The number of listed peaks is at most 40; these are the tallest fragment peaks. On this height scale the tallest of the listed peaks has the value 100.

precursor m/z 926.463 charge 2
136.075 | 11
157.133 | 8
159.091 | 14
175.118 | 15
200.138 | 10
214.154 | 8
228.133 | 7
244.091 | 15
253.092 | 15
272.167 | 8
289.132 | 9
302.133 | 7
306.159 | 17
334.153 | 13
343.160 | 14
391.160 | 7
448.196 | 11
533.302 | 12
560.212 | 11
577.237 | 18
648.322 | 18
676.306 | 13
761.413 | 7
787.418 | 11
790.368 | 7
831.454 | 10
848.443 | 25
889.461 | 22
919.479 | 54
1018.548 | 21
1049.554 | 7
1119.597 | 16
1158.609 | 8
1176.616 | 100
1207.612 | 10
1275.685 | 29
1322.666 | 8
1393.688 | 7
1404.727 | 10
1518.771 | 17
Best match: WFNEVGTVASIDTSGIR
Match confidence: 0.99
Next best: none
Formula: C82H126N22O27
Monoisotopic mass: 1850.9163 Da
Explained intensity: 71%
Cleavages seen: 11 of 16
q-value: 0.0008
Peptide ends: one end was not made by the enzyme
Order not fixed by the main ion series: W1-F2, I11-D12, T13-I16
Peak assignments: 1176.616 is y(12); 919.479 is y(9); 1275.685 is y(13); 848.443 is y(8); 1018.548 is y(10); 577.237 is b(4); 1518.771 is y(15); 306.159 is a(2); 1119.597 is y(11); 244.091 is int NE; 175.118 is y(1); 343.160 is int NEV; 159.091 is immonium W; 334.153 is b(2); 676.306 is b(5); 533.302 is y(5); 560.212 is b(4)-NH3; 448.196 is b(3); 1404.727 is y(14); 1158.609 is y(12)-H2O; 391.160 is int FNE; 761.413 is y(7)

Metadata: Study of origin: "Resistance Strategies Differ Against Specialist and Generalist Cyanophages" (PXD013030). Sample details: organism: Synechococcus; treatment: cyanophage infection. Enzymatic digestion was performed using trypsin. The fragmentation method was HCD, and the measurements were made on Q Exactive.